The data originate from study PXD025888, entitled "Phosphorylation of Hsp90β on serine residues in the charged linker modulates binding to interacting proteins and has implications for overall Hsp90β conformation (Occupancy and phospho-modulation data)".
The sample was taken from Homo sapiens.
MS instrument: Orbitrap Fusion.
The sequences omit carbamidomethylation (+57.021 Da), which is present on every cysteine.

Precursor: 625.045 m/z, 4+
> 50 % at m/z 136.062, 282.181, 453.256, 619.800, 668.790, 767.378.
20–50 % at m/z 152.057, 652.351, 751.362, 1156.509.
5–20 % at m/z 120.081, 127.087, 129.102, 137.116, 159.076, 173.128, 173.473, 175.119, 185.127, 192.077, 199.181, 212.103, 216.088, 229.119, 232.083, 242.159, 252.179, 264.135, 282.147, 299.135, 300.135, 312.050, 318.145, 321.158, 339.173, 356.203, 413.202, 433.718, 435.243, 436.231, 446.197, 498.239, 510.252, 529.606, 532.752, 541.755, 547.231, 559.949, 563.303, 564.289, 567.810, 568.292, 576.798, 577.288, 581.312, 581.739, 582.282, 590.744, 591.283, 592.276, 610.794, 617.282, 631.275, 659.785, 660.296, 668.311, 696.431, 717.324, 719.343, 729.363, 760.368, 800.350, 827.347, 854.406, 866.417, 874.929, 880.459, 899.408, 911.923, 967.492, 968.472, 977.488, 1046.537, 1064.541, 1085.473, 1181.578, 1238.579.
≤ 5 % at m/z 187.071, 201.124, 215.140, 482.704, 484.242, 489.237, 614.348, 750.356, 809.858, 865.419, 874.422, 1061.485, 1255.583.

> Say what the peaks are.
y2 +SK[+8.0142] (242.159), y3 +N (356.203), y4 +P (453.256), y5 +Q (581.312), y6 +A (652.351), y7 +D (767.378), y8 +L (880.459), y9 +S (967.492), y9++ (484.242), y10 +P (1064.541), b6 (827.347), b7++ +H (482.704), b8++ +E (547.231), b9++ +S (590.744), b11++ +VG (668.790), b11+++ (446.197), b12++ +P (717.324), y1-H2O (137.116), y3-NH3 (339.173), y4-H2O (435.243), y4-NH3 (436.231), y5-H2O (563.303), y5-NH3 (564.289), y7-NH3 (750.356), y10-H2O (1046.537), b5-H3PO4 (614.348), b6-H3PO4 (729.363), b7-H3PO4 (866.417), b7-H3PO4++ (433.718), b8-H3PO4++ (498.239), b9-H3PO4++ (541.755), b9-H2O++ (581.739), b10-H3PO4 (1181.578), b10-H3PO4++ (591.283), b10-H2O++ (631.275), b11-H3PO4 (1238.579), b11-H3PO4++ (619.800), b11-H2O++ (659.785), b14-H3PO4++ (760.368), b14-H2O++ (800.350), b16-H3PO4++ (874.422), int. DA-CO (159.076), int. SL-CO (173.128), int. DA (187.071), int. SL (201.124), int. PN (212.103), int. LD (229.119), int. PPS-H2O (264.135), int. PPS (282.147), int. PNS (299.135), int. PSLD (413.202), int. PPSLD (510.252), b11-H2O++ M+1 (660.296), b16-H3PO4++ M+1 (874.929)

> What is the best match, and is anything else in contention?
R[+10.0083]QLS[+79.9663]HDHESVGPPSLDAQPNSK[+8.0142] (0.99)

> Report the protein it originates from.
Rho GTPase-activating protein 21 (ARHGAP21, Q5T5U3), residues 854 to 875.

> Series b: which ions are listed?
b6, b7, b8, b9, b11 and b12.

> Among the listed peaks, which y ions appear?
y2, y3, y4, y5, y6, y7, y8, y9 and y10.

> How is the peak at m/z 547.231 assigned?
m/z 547.231 = b8++; the first 8 residues (RQLSHDHE), charge 2+.